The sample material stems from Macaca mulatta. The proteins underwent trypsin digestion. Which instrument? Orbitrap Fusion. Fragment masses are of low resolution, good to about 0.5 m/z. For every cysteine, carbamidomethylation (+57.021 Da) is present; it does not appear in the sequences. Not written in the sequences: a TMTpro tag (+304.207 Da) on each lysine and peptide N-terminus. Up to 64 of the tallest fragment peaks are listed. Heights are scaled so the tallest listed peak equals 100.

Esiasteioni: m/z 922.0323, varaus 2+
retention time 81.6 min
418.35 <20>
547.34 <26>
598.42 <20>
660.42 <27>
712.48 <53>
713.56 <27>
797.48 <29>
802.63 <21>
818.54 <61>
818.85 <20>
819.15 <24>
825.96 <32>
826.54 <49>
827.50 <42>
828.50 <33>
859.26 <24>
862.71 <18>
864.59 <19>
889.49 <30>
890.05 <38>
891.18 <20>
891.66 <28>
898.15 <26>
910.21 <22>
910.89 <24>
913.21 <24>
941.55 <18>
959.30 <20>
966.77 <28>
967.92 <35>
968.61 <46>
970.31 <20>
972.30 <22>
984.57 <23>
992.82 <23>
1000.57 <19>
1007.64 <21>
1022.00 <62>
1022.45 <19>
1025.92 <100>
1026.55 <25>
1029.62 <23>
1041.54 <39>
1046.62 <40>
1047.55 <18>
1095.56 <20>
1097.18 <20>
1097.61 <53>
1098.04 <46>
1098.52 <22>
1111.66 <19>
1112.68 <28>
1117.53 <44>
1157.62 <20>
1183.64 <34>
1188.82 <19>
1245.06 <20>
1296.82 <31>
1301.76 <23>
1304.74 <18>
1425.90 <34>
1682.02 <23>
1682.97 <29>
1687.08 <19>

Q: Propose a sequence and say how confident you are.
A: IELHSNIETTLLR
Conf.: almost certain, 99%

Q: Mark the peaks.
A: b1 = 418.35, b2 = 547.34, b3 = 660.42, b4 = 797.48, precursor-H2O++ = 913.21, y8-H2O = 941.55, y9-NH3 = 1029.62, y9 = 1046.62, y9 isotope = 1047.55, b7 = 1111.66, y10 = 1183.64, y11 = 1296.82, y12 = 1425.90

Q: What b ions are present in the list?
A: b1, b2, b3, b4 and b7.

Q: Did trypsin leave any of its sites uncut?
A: No, none.

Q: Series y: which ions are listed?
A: y9, y10, y11 and y12.

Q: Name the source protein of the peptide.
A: ADAM metallopeptidase domain 7 (ADAM7, A0A5K1VF20), residues 258 to 270.